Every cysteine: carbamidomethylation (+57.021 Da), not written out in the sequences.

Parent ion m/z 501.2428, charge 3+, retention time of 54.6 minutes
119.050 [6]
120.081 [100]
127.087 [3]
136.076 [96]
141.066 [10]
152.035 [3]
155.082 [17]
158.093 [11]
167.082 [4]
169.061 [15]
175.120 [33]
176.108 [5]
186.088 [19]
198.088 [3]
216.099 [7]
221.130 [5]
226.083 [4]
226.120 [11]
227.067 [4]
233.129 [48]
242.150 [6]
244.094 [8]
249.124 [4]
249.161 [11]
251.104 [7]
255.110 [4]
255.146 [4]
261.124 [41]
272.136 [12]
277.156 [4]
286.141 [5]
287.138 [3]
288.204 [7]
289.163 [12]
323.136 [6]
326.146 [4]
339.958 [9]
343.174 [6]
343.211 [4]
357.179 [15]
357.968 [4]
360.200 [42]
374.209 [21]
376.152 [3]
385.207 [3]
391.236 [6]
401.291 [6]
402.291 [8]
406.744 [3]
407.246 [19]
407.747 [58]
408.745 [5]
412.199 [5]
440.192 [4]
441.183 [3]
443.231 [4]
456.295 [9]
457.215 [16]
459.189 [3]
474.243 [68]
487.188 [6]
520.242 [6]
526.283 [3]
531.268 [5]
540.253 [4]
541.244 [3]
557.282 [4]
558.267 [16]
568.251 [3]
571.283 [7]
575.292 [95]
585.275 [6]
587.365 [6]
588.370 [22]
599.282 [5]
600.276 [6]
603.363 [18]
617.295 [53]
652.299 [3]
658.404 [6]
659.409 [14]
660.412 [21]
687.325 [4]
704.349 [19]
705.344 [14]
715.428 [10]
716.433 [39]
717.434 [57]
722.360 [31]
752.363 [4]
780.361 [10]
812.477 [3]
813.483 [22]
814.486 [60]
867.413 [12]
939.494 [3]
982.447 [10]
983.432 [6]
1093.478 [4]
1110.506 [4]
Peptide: PYLQDYFTNANR (confidence 99%)
Precursor error: +4.5 ppm | Intensity explained: 58% | Bonds covered: 9 of 11 | Source protein: DBH-like monooxygenase protein 1 (MOXD1, Q6UVY6) | Species: Homo sapiens
Explained peaks: F immonium (120.081) | Y immonium (136.076) | y1-NH3+ (158.093) | y1+ (175.120) | internal NA (186.088) | internal TN-H2O (198.088) | internal TN (216.099) | internal FT-CO (221.130) | a2+ (233.129) | internal LQ (242.150) | internal QD (244.094) | internal FT (249.124) | internal YL-CO (249.161) | b2+ (261.124) | y2-NH3+ (272.136) | internal YL (277.156) | internal TNA (287.138) | y2+ (289.163) | y3-NH3+ (343.174) | internal LQD (357.179) | y3+ (360.200) | b3+ (374.209) | y4-NH3+ (457.215) | y4+ (474.243) | internal YLQD (520.242) | y5-H2O+ (557.282) | y5-NH3+ (558.267) | y5+ (575.292) | b5-H2O+ (599.282) | b5+ (617.295) | y6-H2O+ (704.349) | y6+ (722.360) | a6+ (752.363) | b6+ (780.361) | y7-H2O+ (867.413) | y8-H2O+ (982.447) | y8-NH3+ (983.432) | y9-H2O+ (1110.506)

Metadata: The sample was taken from Homo sapiens. Proteolysis: trypsin. Precursor fragmentation: HCD.